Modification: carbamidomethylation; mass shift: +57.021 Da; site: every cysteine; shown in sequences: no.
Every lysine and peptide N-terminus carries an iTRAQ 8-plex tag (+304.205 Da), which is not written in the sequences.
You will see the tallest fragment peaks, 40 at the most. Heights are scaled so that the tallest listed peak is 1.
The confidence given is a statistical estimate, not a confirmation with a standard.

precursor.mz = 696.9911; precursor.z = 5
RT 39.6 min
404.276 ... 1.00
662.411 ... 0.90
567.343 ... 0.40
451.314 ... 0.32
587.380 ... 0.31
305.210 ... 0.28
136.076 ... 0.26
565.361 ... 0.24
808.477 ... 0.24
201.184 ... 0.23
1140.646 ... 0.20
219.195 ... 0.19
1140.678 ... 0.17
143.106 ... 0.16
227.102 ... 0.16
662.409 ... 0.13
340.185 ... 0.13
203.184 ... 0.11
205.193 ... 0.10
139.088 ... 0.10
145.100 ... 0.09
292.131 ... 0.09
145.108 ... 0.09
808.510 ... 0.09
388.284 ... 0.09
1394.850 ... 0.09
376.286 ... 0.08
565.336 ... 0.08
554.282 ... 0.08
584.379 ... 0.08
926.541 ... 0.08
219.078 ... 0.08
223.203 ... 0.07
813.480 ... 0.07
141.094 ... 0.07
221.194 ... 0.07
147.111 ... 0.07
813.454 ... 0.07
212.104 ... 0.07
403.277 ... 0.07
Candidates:
1) VYQIPGKPEIVDPASELM(ox)AGVPNK 0.90
Mods: oxidation on M18; Calculated mass: 3479.9466 Da; Matched intensity: 62%; Protein match: Ig-like domain-containing protein (AGER, A0ABI8A6S2); Protein positions: 205-228; Protein's organism: Felis catus; Neutral mass: 3479.919 Da
Identified fragments:
404.276 ... 1.00 "b1"
662.411 ... 0.90 "y3"
567.343 ... 0.40 "b2"
451.314 ... 0.32 "y1"
587.380 ... 0.31 "int(PGK)"
305.210 ... 0.28 "intact tag"
136.076 ... 0.26 "imm. Y"
565.361 ... 0.24 "y2"
808.477 ... 0.24 "b4"
201.184 ... 0.23 "?"
1140.646 ... 0.20 "?"
219.195 ... 0.19 "?"
1140.678 ... 0.17 "?"
143.106 ... 0.16 "?"
227.102 ... 0.16 "int(PE)"
662.409 ... 0.13 "?"
340.185 ... 0.13 "int(PEI)"
203.184 ... 0.11 "?"
205.193 ... 0.10 "?"
139.088 ... 0.10 "?"
145.100 ... 0.09 "?"
292.131 ... 0.09 "?"
145.108 ... 0.09 "?"
808.510 ... 0.09 "?"
388.284 ... 0.09 "?"
1394.850 ... 0.09 "b7"
376.286 ... 0.08 "a1"
565.336 ... 0.08 "?"
554.282 ... 0.08 "?"
584.379 ... 0.08 "?"
926.541 ... 0.08 "?"
219.078 ... 0.08 "int(M(ox)A)"
223.203 ... 0.07 "?"
813.480 ... 0.07 "?"
141.094 ... 0.07 "?"
221.194 ... 0.07 "?"
147.111 ... 0.07 "?"
813.454 ... 0.07 "?"
212.104 ... 0.07 "?"
403.277 ... 0.07 "?"

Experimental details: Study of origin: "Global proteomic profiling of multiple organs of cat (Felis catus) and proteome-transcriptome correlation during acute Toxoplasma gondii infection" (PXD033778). Taxonomy: Felis catus. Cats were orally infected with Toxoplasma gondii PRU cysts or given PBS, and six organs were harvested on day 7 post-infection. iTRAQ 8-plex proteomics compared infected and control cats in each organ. Sample details: time: 7 days post-infection. Digestion of the proteins employed trypsin. The peptides were measured on TripleTOF 5600.